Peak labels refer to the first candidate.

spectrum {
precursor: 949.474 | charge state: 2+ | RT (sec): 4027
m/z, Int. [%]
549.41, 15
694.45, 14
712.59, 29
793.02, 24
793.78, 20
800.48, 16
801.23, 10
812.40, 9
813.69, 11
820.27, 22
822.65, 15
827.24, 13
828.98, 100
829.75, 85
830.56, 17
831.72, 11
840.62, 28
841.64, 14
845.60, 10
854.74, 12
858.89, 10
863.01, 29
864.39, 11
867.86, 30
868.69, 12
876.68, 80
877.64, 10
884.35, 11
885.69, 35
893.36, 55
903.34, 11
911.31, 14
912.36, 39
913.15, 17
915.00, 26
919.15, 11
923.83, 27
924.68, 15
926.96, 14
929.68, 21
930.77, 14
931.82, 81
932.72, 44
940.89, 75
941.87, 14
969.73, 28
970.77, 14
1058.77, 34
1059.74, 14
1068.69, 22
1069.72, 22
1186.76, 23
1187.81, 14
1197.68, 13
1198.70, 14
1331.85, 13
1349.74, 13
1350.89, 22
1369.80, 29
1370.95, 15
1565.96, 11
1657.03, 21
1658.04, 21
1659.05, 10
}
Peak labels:
549.41,y5
712.59,y6 +Y
840.62,y7 +K
969.73,y8 +E
1068.69,y9 +V
1197.68,y10 +E
1369.80,y11 +D[Carbamidomethyl]
1657.03,y14 +GTE
828.98,y14 2+
893.36,y15 2+ +K
929.68,b8
1058.77,b9 +E
1186.76,b10 +K
1349.74,b11 +Y
1565.96,b13 +SE
827.24,b14 2+ +S
876.68,b15 2+ +V
694.45,y6-H2O
822.65,y7-H2O
813.69,b7-NH3
1331.85,b11-H2O
940.89,p-H2O 2+
841.64,y7 M+1
930.77,b8 M+1
970.77,y8 M+1
1059.74,b9 M+1
1187.81,b10 M+1
1370.95,y11 M+1
1658.04,y14 M+1
Sequence: LKGTED[Carbamidomethyl]EVEKYSESVK
P(correct): 65%
Lower-ranked matches: LKGTE[Carbamidomethyl]DEVEKYSESVK [5%]; anything else [30%]
Positional isomers that this scan does not fully resolve.
Measured neutral mass: 1896.933 Da

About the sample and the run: The sample is from Homo sapiens. Sample conditions: material: carotid atherosclerotic plaque tissue; clinical group: carotid atherosclerosis; method: SDS-PAGE in-gel tryptic digest, label-free LC-MS/MS; fraction: gel band 14. Protein cleavage by trypsin. Fragmentation mode: CID. Expect fragment mass errors of up to 0.5 m/z.